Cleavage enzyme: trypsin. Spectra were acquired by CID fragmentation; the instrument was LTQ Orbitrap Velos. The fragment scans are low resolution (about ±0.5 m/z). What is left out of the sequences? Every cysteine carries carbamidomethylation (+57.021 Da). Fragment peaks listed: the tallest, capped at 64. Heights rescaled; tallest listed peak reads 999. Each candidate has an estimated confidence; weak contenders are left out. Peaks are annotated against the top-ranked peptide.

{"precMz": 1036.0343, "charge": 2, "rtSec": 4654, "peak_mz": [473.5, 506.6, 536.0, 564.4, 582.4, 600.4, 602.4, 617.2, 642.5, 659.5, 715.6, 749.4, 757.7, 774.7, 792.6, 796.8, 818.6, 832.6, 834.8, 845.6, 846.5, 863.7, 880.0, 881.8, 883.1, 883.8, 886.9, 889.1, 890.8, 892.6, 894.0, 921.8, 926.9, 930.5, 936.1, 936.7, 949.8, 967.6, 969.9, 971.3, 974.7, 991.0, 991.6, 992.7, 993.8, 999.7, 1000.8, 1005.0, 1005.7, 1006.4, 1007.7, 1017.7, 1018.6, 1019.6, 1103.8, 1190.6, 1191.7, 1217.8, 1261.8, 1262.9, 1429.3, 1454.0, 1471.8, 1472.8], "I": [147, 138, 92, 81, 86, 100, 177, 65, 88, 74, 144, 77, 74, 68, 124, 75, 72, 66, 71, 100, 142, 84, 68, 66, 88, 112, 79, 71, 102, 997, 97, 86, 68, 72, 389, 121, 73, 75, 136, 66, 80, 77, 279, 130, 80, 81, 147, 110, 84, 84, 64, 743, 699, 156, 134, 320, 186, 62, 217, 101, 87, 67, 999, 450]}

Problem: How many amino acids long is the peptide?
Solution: 20 residues long.

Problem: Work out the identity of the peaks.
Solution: 473.5 is y4 | 602.4 is y5 +E | 715.6 is y6 +L | 846.5 is y7 +M | 974.7 is y8 +Q | 1103.8 is y9 +E | 1190.6 is y10 +S | 1261.8 is y11 +A | 1471.8 is y13 +PL | 892.6 is y17++ | 936.1 is y18++ +S | 600.4 is b7 | 881.8 is b10 +PLA | 1454.0 is y13-H2O | 582.4 is b7-H2O | 792.6 is b9-H2O | 863.7 is b10-H2O | 1191.7 is y10 isotope | 1262.9 is y11 isotope | 1472.8 is y13 isotope

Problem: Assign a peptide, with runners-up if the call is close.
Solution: ISSPGGTPLASEQMLEAVQR
Reliability: very high